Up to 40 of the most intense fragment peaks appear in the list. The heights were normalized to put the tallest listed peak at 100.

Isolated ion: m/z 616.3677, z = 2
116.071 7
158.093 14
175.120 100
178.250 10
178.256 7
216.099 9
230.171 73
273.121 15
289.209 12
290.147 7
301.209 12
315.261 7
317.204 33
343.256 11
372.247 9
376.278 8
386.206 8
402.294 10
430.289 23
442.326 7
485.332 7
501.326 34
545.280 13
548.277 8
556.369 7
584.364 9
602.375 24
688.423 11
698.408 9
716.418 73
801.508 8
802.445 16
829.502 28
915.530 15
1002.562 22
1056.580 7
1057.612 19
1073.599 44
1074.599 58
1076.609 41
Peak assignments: 158.093 y1-NH3 | 175.120 y1 | 216.099 internal-TN | 230.171 cleaved tag | 273.121 y2-NH3 | 289.209 a1 | 290.147 y2 | 317.204 b1 | 386.206 y3-NH3 | 402.294 a2 | 430.289 b2 | 501.326 b3 | 584.364 b4-H2O | 602.375 b4 | 688.423 a5 | 698.408 b5-H2O | 716.418 b5 | 801.508 a6 | 802.445 y7 | 829.502 b6 | 915.530 y8 | 1057.612 b8
Best match: (tmt)-SLATNLLDR
Match probability: 99%
Modified residues: a TMT 6/10/11-plex tag on the N-terminus
Elemental formula: C50[13C]4H95N14[15N]O17
Precursor error: +6.0 ppm
Matched intensity: 66%
Backbone bonds with an ion: 8 of 8
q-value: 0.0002
Protein: Uncharacterized protein (Dhaf_3035, B8FZZ7)
Residues: 528-536
Order taken from the database: none

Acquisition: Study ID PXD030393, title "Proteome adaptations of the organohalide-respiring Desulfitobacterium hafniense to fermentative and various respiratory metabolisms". Species: Desulfitobacterium hafniense DCB-2. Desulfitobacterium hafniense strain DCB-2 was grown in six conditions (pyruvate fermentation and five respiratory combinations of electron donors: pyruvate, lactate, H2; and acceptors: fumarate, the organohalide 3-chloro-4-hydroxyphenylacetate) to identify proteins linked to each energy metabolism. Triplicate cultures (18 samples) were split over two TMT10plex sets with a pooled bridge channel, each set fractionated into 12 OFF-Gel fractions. Sample conditions: strain: DCB-2; material: cells; extract: OFF-Gel peptide fraction; fraction: 07. Protease: trypsin. Spectra from Orbitrap Fusion Lumos, fragmentation method HCD.